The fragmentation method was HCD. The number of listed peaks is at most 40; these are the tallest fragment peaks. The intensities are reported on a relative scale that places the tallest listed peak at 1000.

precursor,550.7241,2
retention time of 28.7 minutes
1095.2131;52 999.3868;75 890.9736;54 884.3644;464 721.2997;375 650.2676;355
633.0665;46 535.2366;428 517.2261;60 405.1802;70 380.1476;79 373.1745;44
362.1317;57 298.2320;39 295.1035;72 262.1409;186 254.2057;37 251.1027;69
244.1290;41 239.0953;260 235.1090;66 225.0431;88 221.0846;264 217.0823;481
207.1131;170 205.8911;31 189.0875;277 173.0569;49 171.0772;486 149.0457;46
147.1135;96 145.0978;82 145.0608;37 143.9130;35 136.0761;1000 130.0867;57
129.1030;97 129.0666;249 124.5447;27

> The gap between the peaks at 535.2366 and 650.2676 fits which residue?
With a residue mass of 115.0269, aspartate (D) matches the gap of 115.0310.

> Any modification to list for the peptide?
No modification to report.

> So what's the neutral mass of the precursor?
The calculation (m/z − 1.00728) × 2 returns 1099.434 Da.

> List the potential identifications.
1) TDYADGSEDK (0.99)

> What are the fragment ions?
{"147.1135": "y1 +K", "262.1409": "y2 +D", "535.2366": "y5 +GSE", "650.2676": "y6 +D", "721.2997": "y7 +A", "884.3644": "y8 +Y", "999.3868": "y9 +D", "217.0823": "b2 +TD", "380.1476": "b3 +Y", "129.1030": "y1-H2O", "130.0867": "y1-NH3", "244.1290": "y2-H2O", "373.1745": "y3-H2O", "517.2261": "y5-H2O", "362.1317": "b3-H2O", "189.0875": "a2", "145.0608": "int. GS", "173.0569": "int. DG", "207.1131": "int. YA-CO", "235.1090": "int. YA", "136.0761": "imm Y"}

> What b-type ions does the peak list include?
b2 and b3.

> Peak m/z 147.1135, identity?
The annotation at m/z 147.1135 is y1, which stands for the last residue (K), charge 1+.

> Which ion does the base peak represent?
Identity of m/z 136.0761: imm Y - the immonium ion of tyrosine.

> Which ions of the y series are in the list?
y1, y2, y5, y6, y7, y8 and y9.